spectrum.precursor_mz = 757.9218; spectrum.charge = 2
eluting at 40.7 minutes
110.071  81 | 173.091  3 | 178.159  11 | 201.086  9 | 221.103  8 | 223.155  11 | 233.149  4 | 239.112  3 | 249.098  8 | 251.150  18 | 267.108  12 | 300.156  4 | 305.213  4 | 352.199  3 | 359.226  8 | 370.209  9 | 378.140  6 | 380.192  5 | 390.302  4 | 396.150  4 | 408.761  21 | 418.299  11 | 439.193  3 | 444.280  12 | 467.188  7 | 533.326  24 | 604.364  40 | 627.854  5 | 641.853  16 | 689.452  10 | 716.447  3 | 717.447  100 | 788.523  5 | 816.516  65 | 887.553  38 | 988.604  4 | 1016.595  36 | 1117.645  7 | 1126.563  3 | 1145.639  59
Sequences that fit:
1. [TMTpro]-LDALVAEEHLT	0.99
Modifications: a TMTpro tag on the N-terminus
Chemical formula: C61[13C]7H112N14[15N]2O22
Precursor error: -1.5 ppm
Cleavages seen: 9 of 10
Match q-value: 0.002
Source protein: ADP-sugar pyrophosphatase (NUDT5, Q9UKK9)
Organism: Homo sapiens
Order not shown by the fragments: L10-T11
What each peak is: y2 +LT (233.149), y3 +H (370.209), b1 +[TMTpro]-L (418.299), b2 +D (533.326), b3 +A (604.364), b4 +L (717.447), b5 +V (816.516), b6 +A (887.553), b7 +E (1016.595), b8 +E (1145.639), b9++ +H (641.853), y3-H2O (352.199), a1 (390.302), a4 (689.452), a5 (788.523), a7 (988.604), a8 (1117.645), int. AE-CO (173.091), int. AE (201.086), int. HL-CO (223.155), int. EH-CO (239.112), int. EH-H2O (249.098), int. HL (251.150), int. EH (267.108), int. DAL (300.156), int. EEH-H2O (378.140), int. EHL (380.192), int. EEH (396.150), int. AEEH (467.188), imm H (110.071), cleaved tag (305.213)

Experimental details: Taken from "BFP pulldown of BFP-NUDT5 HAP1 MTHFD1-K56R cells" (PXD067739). Organism of origin: Homo sapiens. Conditions of this sample: strain: HAP1; material: cells; genotype: MTHFD1 K56R; extract: BFP pulldown. Digestion protease: trypsin. Fragmentation was carried out by HCD, with Orbitrap Fusion Lumos as the instrument.